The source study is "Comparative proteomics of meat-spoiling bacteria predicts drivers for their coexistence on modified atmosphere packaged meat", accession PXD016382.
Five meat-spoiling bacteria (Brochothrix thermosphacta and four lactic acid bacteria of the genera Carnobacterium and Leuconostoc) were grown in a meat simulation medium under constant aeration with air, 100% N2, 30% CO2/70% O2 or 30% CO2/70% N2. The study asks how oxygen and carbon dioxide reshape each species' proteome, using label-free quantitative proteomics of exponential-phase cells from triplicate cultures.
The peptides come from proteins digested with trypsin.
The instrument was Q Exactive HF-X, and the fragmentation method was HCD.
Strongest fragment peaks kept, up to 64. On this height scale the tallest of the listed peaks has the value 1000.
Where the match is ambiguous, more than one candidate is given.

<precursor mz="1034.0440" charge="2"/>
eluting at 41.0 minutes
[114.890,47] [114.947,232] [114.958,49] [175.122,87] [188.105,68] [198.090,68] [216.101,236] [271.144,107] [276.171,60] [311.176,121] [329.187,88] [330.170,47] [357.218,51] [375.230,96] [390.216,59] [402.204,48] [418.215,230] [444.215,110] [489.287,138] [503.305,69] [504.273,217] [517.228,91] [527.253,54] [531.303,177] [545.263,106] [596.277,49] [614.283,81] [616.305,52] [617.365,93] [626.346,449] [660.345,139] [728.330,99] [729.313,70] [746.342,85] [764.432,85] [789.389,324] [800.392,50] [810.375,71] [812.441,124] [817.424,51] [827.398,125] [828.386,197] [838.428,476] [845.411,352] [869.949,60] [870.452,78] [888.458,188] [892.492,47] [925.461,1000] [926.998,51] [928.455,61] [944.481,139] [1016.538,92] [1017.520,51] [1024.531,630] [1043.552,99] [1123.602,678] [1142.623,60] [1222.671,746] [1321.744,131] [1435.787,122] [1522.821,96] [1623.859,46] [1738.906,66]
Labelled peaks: 175.122 y1 +R, 276.171 y2 +T, 489.287 y5 +GGV, 626.346 y6 +H, 838.428 y8 +PD, 925.461 y9 +S, 1024.531 y10 +V, 1123.602 y11 +V, 1222.671 y12 +V, 1321.744 y13 +V, 1435.787 y14 +N, 1522.821 y15 +S, 1623.859 y16 +T, 812.441 y16^2, 1738.906 y17 +D, 869.949 y17^2, 216.101 b2 +NT, 329.187 b3 +I, 444.215 b4 +D, 545.263 b5 +T, 746.342 b7 +SN, 845.411 b8 +V, 944.481 b9 +V, 1043.552 b10 +V, 1142.623 b11 +V, 198.090 b2-H2O, 311.176 b3-H2O, 527.253 b5-H2O, 614.283 b6-H2O, 728.330 b7-H2O, 729.313 b7-NH3, 827.398 b8-H2O, 828.386 b8-NH3, 188.105 a2, 330.170 TID internal, 402.204 TSNV internal, 870.452 y17^2 M+1
Peptide candidates:
1. NTIDTSNVVVVSPDHGGVTR (very strong, 99%)
Precursor error: +16.5 ppm; Intensity explained: 72%; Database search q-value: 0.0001; Source protein: Ribose-phosphate pyrophosphokinase (prs, A0A1D2M0D6); Species: Brochothrix thermosphacta